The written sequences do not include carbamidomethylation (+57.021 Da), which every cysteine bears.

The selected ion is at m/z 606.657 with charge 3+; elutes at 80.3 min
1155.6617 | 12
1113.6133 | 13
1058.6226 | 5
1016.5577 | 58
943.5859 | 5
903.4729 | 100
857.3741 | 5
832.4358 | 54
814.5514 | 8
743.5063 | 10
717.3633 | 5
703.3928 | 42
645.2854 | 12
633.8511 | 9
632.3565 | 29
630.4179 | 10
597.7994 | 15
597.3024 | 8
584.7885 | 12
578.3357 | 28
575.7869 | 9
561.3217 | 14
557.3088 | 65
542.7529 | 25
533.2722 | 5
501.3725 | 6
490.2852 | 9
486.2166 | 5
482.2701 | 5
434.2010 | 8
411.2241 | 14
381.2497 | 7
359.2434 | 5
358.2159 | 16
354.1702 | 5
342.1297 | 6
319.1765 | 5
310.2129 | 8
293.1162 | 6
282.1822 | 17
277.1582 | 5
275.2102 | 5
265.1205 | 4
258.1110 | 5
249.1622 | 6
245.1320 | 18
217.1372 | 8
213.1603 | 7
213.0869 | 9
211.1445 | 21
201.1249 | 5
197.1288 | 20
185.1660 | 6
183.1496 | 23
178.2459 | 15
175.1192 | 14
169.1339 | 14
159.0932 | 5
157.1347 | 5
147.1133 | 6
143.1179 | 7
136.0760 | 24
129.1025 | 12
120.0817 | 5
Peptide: QELYEPDEAIELLKK (confidence 0.99)
Mods: none; Backbone bonds with an ion: 10 of 14; Measured neutral mass: 1816.949 Da
Identified fragments: y1 (147.1133); y2 (275.2102); y4 (501.3725); y5 (630.4179); y6 (743.5063); y7 (814.5514); y8 (943.5859); y9 (1058.6226); y10 (1155.6617); y10 2+ (578.3357); b2 (258.1110); y1-H2O (129.1025); y11-H2O 2+ (633.8511); b3-NH3 (354.1702); b5-H2O (645.2854); b7-H2O (857.3741); Imm-Y (136.0760)
Probable co-eluting peptide: VPLAEAAAMALR/2 at m/z 606.84, with y1 (175.1192); b2 (197.1288); b3 (310.2129); y3 (359.2434); b4 (381.2497); y4 (490.2852); y5 (561.3217); y6 (632.3565); y7 (703.3928); y8 (832.4358); y9 (903.4729); y10 (1016.5577); y11 (1113.6133)

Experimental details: The sample originates from Moorella thermoacetica ATCC 39073. Sample details: strain: ATCC 39073. Proteins were digested with trypsin. For these measurements the instrument was Orbitrap Fusion Lumos and fragmentation was done by HCD.